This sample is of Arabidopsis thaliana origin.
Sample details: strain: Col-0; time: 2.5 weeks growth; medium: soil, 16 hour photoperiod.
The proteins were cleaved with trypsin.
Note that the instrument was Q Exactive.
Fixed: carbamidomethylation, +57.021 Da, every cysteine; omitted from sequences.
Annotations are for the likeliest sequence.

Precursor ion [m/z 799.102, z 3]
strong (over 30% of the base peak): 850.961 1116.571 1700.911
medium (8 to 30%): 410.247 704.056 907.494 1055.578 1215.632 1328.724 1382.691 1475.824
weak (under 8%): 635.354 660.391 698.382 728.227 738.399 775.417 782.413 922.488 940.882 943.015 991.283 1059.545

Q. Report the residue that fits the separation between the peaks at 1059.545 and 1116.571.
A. The gap amounts to 57.026; the matching residue is glycine (G) at residue mass 57.021.

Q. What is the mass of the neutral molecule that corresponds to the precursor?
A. First m/z − 1.00728, then × 3: 2394.284 Da.

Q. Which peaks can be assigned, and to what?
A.
y6	660.391
y7	775.417
y8	922.488
y9	1059.545
y10	1116.571
y11	1215.632
y12	1328.724
y13^2	738.399
y15	1700.911
y15^2	850.961
y16^2	907.494
y17^2	943.015
y19^2	1055.578
internal PQAIPQ	635.354

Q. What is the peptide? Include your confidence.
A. VWPQAIPQFLVGHFDILDTAK (confident)

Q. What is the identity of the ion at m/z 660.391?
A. Assignment for m/z 660.391: y6, i.e. the last 6 residues (ILDTAK), charge 1+.